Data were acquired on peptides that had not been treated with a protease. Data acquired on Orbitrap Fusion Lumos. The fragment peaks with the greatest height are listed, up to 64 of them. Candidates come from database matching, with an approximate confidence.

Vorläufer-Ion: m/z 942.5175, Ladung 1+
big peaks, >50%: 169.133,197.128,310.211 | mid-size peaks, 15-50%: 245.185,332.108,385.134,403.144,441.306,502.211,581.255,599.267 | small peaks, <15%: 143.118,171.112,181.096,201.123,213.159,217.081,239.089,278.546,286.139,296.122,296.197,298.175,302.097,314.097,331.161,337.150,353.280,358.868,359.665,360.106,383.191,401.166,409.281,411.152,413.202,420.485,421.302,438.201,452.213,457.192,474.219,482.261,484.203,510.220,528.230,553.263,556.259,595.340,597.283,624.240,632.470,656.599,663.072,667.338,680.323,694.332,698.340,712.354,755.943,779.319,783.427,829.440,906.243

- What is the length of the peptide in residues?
  It has 9 residues.

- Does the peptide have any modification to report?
  No.

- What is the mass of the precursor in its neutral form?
  941.510 Da, i.e. (m/z − 1.00728) × 1.

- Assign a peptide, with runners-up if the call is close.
  VADDTPVLL - secure, 99%

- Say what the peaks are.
  245.185 y2+; 441.306 y4+; 171.112 b2+; 286.139 b3+; 401.166 b4+; 502.211 b5+; 599.267 b6+; 698.340 b7+; 484.203 b5-H2O+; 581.255 b6-H2O+; 680.323 b7-H2O+; 143.118 a2+; 474.219 a5+; 298.175 TPV internal; 302.097 ADD internal; 310.211 PVL internal; 314.097 DDT-H2O internal; 332.108 DDT internal; 403.144 ADDT internal; 413.202 DTPV internal